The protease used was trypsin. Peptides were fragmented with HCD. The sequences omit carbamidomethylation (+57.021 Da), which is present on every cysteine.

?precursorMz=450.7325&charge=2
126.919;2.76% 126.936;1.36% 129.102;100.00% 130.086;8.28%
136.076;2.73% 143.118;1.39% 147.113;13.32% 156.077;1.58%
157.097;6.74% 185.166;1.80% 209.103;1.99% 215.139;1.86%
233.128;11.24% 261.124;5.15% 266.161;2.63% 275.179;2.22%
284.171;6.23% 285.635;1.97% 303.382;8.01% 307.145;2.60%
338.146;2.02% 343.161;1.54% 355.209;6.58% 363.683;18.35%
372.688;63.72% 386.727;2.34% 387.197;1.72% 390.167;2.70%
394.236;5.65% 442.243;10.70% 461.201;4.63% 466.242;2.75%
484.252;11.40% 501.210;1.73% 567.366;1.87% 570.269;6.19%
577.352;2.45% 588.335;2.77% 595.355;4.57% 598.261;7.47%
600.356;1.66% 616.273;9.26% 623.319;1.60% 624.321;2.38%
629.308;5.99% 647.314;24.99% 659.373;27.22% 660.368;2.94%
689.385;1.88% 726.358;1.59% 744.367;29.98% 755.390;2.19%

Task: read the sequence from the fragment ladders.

With m/z 450.7325 and charge 2+, the precursor has a neutral mass of 899.450 Da.

y ladder (C-terminus first), start = water + proton (19.018):
y1 147.113: +128.095 = K
y2 284.171: +137.058 = H
y3 355.209: +71.038 = A
y4 484.252: +129.043 = E
y5 647.314: +163.062 = Y
y6 744.367: +97.053 = P
Interval from the last y ion to the full peptide (MH+): 156.09 = possibly R, or G + V

Partial sequence: [156.09 Da]PYEAHK.

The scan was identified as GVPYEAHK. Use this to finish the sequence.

The gap of 156.09 is GV, calculated 156.090.
Peptide mass: 899.450 Da (calculated).

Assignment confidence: firm
Peaks accounted for: 147.113 = y1, 284.171 = y2, 355.209 = y3, 484.252 = y4, 647.314 = y5, 744.367 = y6, 372.688 = y6²⁺, 157.097 = b2, 130.086 = y1-NH3, 266.161 = y2-H2O, 466.242 = y4-H2O, 629.308 = y5-H2O, 726.358 = y6-H2O, 363.683 = y6-H2O²⁺, 129.102 = a2, 209.103 = int AH, 233.128 = int PY-CO, 261.124 = int PY, 338.146 = int EAH, 390.167 = int PYE, 461.201 = int PYEA, 501.210 = int YEAH, 598.261 = int PYEAH, 136.076 = Imm-Y